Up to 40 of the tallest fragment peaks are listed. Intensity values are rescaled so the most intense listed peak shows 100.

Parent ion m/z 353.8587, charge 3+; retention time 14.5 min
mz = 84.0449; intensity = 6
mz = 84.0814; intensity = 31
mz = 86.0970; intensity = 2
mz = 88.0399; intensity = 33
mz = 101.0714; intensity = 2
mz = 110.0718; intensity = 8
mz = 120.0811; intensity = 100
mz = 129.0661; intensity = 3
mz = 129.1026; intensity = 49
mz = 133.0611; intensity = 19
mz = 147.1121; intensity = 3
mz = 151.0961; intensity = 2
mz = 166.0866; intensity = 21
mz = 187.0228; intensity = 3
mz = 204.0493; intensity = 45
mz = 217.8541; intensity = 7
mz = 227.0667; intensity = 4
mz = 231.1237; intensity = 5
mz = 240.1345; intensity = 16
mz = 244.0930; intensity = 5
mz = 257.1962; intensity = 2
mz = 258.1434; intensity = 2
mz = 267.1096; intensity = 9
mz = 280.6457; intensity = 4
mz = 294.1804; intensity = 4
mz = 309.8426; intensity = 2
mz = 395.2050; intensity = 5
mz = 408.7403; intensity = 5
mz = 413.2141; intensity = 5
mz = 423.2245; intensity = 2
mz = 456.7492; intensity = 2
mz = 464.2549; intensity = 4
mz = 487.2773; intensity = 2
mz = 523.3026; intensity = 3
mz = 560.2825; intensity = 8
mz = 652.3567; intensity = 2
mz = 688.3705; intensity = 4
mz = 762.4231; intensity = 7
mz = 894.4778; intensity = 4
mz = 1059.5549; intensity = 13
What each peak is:
166.0866	y1
294.1804	y2
423.2245	y3
560.2825	y4
280.6457	y4++
408.7403	y6++
244.0930	b2
894.4778	b7
464.2549	y7-NH3++
227.0667	b2-NH3
88.0399	a1
1059.5549	precursor
240.1345	EK-H2O internal
257.1962	KK internal
258.1434	EK internal
267.1096	HE internal
395.2050	KHE internal
523.3026	KKHE internal
84.0449	imm E-H2O
84.0814	imm K-NH3
101.0714	imm Q
110.0718	imm H
120.0811	imm F
Peptide: DQKKHEKF
P(correct): 99%
PTMs: none
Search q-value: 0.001
Protein: UV-stimulated scaffold protein A (UVSSA, Q2YD98)
Location: 693-700
Taxon: Homo sapiens
Observed mass: 1058.554 Da

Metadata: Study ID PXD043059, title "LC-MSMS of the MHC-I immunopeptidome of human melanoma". Organism of origin: Homo sapiens. Recorded for this sample: extract: MHC class I immunoprecipitated peptides. Protease digestion: not performed. The instrument was orbitrap.